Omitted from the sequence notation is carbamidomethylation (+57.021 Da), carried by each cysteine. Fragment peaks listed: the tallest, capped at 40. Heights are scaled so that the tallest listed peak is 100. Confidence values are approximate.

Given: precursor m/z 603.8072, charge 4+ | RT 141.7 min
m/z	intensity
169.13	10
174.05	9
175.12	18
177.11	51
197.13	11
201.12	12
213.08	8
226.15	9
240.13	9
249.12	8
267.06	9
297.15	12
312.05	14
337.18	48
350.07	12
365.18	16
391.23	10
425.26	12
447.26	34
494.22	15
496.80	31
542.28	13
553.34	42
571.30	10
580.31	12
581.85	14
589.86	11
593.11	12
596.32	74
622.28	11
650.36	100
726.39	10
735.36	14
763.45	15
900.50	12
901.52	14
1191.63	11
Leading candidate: [Gln->pyro-Glu]-QGT[Phospho]LEQLQFIPGHHLPQHLR (confidence 99%)
Precursor mass error: +4.0 ppm
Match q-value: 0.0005
Measured neutral mass: 2411.200 Da
Fragment matches: 175.12 (y1), 350.07 (b3), 365.18 (b4-H3PO4), 425.26 (y3), 494.22 (b5-H3PO4), 542.28 (int PGHHL), 596.32 (y10++), 622.28 (b6-H3PO4), 650.36 (y5), 726.39 (y12++), 735.36 (b7-H3PO4), 763.45 (y6), 900.50 (y7), 1191.63 (y10)

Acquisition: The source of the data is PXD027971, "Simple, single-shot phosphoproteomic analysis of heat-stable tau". Species listed for the study: Macaca mulatta and Rattus norvegicus. The proteins underwent trypsin digestion. Acquired on Q Exactive.